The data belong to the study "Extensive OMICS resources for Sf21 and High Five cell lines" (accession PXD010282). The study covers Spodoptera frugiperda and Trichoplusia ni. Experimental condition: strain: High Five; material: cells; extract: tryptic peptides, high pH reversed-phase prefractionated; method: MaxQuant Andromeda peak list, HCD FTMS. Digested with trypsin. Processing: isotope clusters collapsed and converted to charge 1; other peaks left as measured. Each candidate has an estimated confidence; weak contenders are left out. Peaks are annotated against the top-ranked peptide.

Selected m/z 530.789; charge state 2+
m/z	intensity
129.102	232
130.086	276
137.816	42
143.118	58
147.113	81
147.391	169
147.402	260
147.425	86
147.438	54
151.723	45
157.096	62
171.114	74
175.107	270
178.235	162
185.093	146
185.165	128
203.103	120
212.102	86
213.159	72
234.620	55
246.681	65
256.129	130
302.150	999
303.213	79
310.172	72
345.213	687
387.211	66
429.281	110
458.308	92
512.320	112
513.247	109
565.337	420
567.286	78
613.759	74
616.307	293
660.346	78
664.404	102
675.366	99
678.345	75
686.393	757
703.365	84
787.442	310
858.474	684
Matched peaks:
147.113 y(1) +K
345.213 y(3) +PT
686.393 y(6) +PML
787.442 y(7) +T
858.474 y(8) +A
203.103 b(2) +TT
129.102 y(1)-H2O
130.086 y(1)-NH3
185.093 b(2)-H2O
256.129 b(3)-H2O
175.107 a(2)
Interpretation: TTATPMLPTK
Match confidence: almost certain
Not ruled out: none
Elemental formula: C46H81N11O15S; Theoretical neutral mass: 1059.5634 Da; Share of listed intensity explained: 46%; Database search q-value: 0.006; Protein match: protein-tyrosine-phosphatase (LOC113497897, A0A7E5VYX5); Species: Trichoplusia ni